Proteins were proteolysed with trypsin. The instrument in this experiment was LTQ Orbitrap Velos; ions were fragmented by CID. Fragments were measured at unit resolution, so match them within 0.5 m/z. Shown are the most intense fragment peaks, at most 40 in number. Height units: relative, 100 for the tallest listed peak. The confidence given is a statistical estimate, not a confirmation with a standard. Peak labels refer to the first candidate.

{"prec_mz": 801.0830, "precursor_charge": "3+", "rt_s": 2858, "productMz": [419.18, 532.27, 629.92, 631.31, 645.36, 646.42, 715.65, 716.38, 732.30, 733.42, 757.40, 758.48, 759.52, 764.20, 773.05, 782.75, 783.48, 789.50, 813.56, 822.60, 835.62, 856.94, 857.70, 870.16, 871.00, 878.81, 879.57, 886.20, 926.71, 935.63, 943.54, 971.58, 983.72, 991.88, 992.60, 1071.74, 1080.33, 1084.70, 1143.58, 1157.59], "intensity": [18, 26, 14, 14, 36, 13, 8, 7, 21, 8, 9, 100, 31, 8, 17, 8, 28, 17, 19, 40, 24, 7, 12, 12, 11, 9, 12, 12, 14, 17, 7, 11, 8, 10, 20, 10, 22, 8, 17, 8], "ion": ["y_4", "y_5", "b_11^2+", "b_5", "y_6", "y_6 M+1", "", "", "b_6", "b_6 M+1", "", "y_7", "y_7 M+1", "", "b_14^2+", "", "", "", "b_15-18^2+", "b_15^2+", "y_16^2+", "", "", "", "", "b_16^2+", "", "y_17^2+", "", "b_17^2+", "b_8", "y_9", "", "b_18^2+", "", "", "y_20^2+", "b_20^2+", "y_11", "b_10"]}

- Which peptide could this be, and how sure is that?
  {"NKPQYTPNVDTGDNVIIINASK": "99%"}

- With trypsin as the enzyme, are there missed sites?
  No, none.

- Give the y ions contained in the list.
  y4, y5, y6, y7, y9, y11, y16, y17 and y20.